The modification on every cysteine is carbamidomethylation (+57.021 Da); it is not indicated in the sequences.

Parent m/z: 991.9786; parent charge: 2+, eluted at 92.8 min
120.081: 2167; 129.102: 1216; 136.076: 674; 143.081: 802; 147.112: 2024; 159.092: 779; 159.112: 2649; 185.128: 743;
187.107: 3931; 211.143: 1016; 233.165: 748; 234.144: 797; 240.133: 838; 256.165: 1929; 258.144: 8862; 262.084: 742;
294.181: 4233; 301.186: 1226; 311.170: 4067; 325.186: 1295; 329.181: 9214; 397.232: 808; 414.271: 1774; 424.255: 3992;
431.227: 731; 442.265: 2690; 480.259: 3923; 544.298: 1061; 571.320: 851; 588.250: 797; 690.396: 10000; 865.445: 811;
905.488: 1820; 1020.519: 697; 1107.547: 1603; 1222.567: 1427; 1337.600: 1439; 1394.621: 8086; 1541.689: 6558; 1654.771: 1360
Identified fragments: [(147.112, "y1+"), (294.181, "y2+"), (480.259, "y3+"), (690.396, "y5+"), (905.488, "y7+"), (1020.519, "y8+"), (1107.547, "y9+"), (1222.567, "y10+"), (1337.600, "y11+"), (1394.621, "y12+"), (1541.689, "y13+"), (1654.771, "y14+"), (187.107, "b2+"), (258.144, "b3+"), (329.181, "b4+"), (442.265, "b5+"), (129.102, "y1-H2O+"), (240.133, "b3-H2O+"), (311.170, "b4-H2O+"), (424.255, "b5-H2O+"), (571.320, "b6-H2O+"), (159.112, "a2+"), (301.186, "a4+"), (414.271, "a5+"), (143.081, "internal AA"), (185.128, "internal AL"), (211.143, "internal PL"), (256.165, "internal AAL"), (120.081, "immonium F"), (159.092, "immonium W")]
Match: SVAALFGDDSDSQPLWFK
Estimated probability: 99%
PTMs: none
Theoretical neutral mass: 1981.9422 Da
Neutral mass: 1981.943 Da

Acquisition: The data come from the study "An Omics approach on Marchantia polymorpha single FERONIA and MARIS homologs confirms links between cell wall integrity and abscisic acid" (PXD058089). Sample: Marchantia polymorpha. Experimental condition: run type: fraction series; material: thallus with rhizoids; pooled conditions: Tak-1, Tak-2, Mpfer-1, Mpmri-1; extract: strong cation exchange fractionation; fraction: SCX fraction 8. Protein cleavage by trypsin. The peptide ions were fragmented by HCD; the mass spectrometer was Q Exactive Plus.